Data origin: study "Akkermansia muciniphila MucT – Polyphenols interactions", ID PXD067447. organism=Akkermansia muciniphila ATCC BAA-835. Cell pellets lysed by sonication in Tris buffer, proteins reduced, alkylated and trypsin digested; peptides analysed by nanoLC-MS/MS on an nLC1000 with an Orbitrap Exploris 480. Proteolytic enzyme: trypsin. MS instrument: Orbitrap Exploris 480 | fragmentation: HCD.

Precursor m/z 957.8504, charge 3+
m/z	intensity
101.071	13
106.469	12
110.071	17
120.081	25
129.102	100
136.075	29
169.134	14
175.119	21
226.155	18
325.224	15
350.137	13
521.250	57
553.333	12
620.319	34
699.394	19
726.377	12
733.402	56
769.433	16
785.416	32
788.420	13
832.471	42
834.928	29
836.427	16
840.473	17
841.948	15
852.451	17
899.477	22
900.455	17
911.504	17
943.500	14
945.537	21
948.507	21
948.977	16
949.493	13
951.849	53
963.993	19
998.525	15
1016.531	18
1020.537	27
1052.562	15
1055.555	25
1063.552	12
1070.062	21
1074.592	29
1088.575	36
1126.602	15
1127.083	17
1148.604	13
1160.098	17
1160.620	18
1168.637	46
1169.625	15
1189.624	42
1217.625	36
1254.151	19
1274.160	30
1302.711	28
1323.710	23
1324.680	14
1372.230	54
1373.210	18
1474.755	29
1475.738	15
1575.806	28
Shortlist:
1) KPVLDCIAASGLKTGDIDELVLVGGMTR [99%]
Chemical formula: C124H215N33O40S2
Monoisotopic mass: 2870.5246 Da
Error: +1.7 ppm
Bonds covered: 22 of 27
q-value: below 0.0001
Source protein: Chaperone protein DnaK (dnaK, B2UKV6)
Protein positions: 315-342
Precursor neutral mass: 2870.529 Da
Peak annotations:
| m/z | ion |
|---|---|
| 175.119 | y1 |
| 226.155 | b2 |
| 325.224 | b3 |
| 521.250 | y5 |
| 553.333 | b5 |
| 620.319 | y6 |
| 699.394 | b14++ |
| 733.402 | y7 |
| 769.433 | b7 |
| 785.416 | b16++ |
| 788.420 | y15++ |
| 832.471 | y8 |
| 840.473 | b8 |
| 841.948 | b17++ |
| 852.451 | y16++ |
| 899.477 | b18++ |
| 911.504 | b9 |
| 951.849 | prec-H2O+++ |
| 963.993 | b19++ |
| 998.525 | b10 |
| 1016.531 | y20++ |
| 1020.537 | b20++ |
| 1055.555 | b11 |
| 1070.062 | b21++ |
| 1074.592 | y10 |
| 1126.602 | b22++ |
| 1160.098 | y23++ |
| 1168.637 | b12 |
| 1189.624 | y11 |
| 1217.625 | y24++ |
| 1274.160 | y25++ |
| 1302.711 | y12 |
| 1323.710 | y26++ |
| 1372.230 | y27++ |
| 1474.755 | y14 |
| 1575.806 | y15 |